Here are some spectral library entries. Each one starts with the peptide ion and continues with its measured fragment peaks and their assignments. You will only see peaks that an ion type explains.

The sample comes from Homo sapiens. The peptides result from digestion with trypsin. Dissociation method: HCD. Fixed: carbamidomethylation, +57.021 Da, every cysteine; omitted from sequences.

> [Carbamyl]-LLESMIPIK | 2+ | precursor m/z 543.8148
[102.0555 68] (immonium E)
[104.0534 41] (immonium M)
[129.1025 697] (a1+)
[130.0867 128] (y1-NH3+)
[147.1129 311] (y1+)
[157.0973 531] (b1+)
[183.1495 183] (internal-IP-CO)
[211.1444 172] (internal-IP)
[215.1395 119] (internal-LE-CO)
[242.1864 24] (a2+)
[243.1339 94] (internal-LE)
[260.1971 66] (y2+)
[270.1815 235] (b2+)
[312.1550 60] (internal-LES-H2O)
[330.1118 47] (internal-ESM-H2O)
[330.1661 50] (internal-LES)
[348.1219 81] (internal-ESM)
[357.2498 999] (y3+)
[399.2245 38] (b3+)
[461.2063 59] (internal-LESM)
[468.2457 127] (b4-H2O+)
[470.3350 80] (y4+)
[486.2578 25] (b4+)
[688.4064 319] (y6+)
[799.4370 59] (y7-H2O+)
[817.4497 356] (y7+)
[930.5347 170] (y8+)
Confidence: 0.99

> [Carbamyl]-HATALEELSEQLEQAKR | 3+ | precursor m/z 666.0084
[153.0769 427] (a1+)
[175.1187 622] (y1+)
[181.0718 391] (b1+)
[215.1389 188] (internal-LE-CO)
[217.0816 210] (internal-SE)
[226.1183 302] (internal-ATA-H2O)
[231.0968 145] (internal-EE-CO)
[240.0975 150] (internal-EQ-H2O)
[241.0816 194] (internal-EE-H2O)
[243.1338 184] (internal-LE)
[244.1286 138] (internal-ATA)
[252.1084 258] (b2+)
[258.1078 142] (internal-EQ)
[259.0922 322] (internal-EE)
[303.2137 184] (y2+)
[353.1561 169] (b3+)
[372.1765 154] (internal-LEE)
[374.2503 350] (y3+)
[406.1816 242] (b4-H2O+)
[424.1937 284] (b4+)
[427.7454 132] (y7-H2O++)
[428.2377 180] (y7-NH3++)
[492.2617 130] (y8-H2O++)
[502.3093 444] (y4+)
[537.2772 283] (b5+)
[544.7890 129] (y9++)
[631.3510 833] (y5+)
[744.4353 927] (y6+)
[795.3656 318] (b7+)
[855.4695 204] (y7-NH3+)
[872.4939 582] (y7+)
[1001.5402 420] (y8+)
[1071.5511 129] (y9-NH3+)
[1088.5691 999] (y9+)
[1201.6493 252] (y10+)
Confidence: 0.99